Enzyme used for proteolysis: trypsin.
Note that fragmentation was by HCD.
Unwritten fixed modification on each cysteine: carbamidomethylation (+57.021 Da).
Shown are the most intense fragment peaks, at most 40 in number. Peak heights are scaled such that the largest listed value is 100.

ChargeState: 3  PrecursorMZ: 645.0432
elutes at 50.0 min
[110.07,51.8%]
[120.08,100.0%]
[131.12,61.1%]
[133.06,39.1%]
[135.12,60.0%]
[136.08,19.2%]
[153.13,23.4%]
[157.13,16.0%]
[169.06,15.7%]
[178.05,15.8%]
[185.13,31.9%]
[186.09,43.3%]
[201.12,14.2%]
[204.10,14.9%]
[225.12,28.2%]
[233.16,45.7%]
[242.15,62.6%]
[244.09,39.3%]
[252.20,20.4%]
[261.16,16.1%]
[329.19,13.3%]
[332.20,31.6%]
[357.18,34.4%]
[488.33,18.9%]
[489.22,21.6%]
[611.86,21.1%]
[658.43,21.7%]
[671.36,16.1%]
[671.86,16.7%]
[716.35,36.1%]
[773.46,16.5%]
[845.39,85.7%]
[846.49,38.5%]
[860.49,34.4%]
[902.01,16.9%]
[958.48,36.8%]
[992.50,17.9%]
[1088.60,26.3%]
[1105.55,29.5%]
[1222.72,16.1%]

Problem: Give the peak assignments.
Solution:
110.07,Imm-H
135.12,y1-H2O
153.13,y1
225.12,b2-NH3
242.15,b2
252.20,y2
357.18,int(NEI)
488.33,y4
611.86,y11++
658.43,y6
773.46,y7
846.49,y15++
860.49,y8
902.01,y16-NH3++
1088.60,y10
1222.72,y11

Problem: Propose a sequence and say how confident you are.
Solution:
1) LQNEILK[+6.0201]DLSDGIHVVK[+6.0201] (0.99)

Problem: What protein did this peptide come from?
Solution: Cytoskeleton-associated protein 4 (Ckap4, Q8BMK4), residues 186 to 202.